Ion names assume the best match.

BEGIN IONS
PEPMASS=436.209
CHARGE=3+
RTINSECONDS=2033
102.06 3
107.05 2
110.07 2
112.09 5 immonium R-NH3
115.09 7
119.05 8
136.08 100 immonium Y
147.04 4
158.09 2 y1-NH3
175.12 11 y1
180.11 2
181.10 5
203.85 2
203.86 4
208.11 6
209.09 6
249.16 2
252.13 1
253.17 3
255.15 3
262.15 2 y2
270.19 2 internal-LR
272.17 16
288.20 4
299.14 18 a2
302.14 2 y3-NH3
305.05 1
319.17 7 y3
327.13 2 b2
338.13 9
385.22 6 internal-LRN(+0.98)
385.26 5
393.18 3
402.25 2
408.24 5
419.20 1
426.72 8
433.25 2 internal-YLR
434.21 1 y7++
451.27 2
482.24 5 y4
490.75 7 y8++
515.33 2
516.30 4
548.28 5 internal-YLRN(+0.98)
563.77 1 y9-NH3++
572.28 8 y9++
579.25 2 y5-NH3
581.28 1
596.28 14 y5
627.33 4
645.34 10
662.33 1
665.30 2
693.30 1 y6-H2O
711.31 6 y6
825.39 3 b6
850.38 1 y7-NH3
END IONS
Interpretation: YYLRN(+0.98)NYGSR (confidence 0.95)
Modifications: deamidation on N5
Formula: C58H83N17O18
Theoretical neutral mass: 1305.6102 Da
Intensity explained: 60%
Protein: E3 ubiquitin-protein ligase Topors (TOPORS, Q9NS56)
Residues whose order the peaks leave open: none

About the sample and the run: Biological source: Homo sapiens. Experimental condition: strain: U2OS; material: cells; method: Q Exactive HF; fraction: F1. The proteins underwent trypsin digestion. Method used for fragmentation: HCD.